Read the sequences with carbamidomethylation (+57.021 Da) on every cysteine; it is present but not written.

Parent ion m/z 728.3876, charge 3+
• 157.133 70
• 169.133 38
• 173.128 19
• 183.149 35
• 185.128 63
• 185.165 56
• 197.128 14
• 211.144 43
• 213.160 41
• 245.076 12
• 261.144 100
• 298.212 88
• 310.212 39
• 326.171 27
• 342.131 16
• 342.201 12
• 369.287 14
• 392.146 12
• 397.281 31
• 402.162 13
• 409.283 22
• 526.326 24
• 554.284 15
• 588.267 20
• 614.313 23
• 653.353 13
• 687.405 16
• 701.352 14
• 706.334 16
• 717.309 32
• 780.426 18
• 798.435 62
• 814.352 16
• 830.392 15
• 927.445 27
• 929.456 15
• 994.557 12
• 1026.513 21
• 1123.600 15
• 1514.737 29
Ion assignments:
  261.144 y2 +IE
  185.128 b2 +AI
  298.212 b3 +L
  397.281 b4 +V
  526.326 b5 +E
  798.435 b8 +SGQ
  994.557 b10 +PV
  1123.600 b11 +E
  1514.737 b14 +FDE
  342.201 y3-H2O
  780.426 b8-H2O
  157.133 a2
  369.287 a4
  169.133 internal PV-CO
  183.149 internal PL-CO
  185.165 internal LV-CO
  197.128 internal PV
  211.144 internal PL
  213.160 internal LV
  245.076 internal DE
  310.212 internal PLV
  326.171 internal PVE
  342.131 internal DEP
  392.146 internal EFD
  402.162 internal ESGQ
  409.283 internal PLVV
  588.267 internal PVEFD
  717.309 internal PVEFDE
Leading candidate: AILVESGQPVEFDEPLVVIE, good
Formula: C100H159N21O33
Calculated mass: 2182.1409 Da
Error: +0.0 ppm
Matched intensity: 82%
Backbone bonds with an ion: 9 of 19
Organism: Escherichia coli
Residues the ladder does not order: A1-I2, S6-Q8, P9-V10, F12-E14, P15-V18, I19-E20

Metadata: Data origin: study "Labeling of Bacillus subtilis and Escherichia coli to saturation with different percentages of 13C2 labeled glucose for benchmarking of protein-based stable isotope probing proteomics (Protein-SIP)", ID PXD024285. The study covers Escherichia coli and Bacillus subtilis subsp. subtilis 6051-HGW. The sample: strain: K12; material: cells; medium: M9 minimal medium with glucose; treatment: glucose-2-13C labeling; dose: 0% 13C2 glucose (natural abundance). The protease used was trypsin. The measurements used Q Exactive Plus as the mass spectrometer and HCD for fragmentation.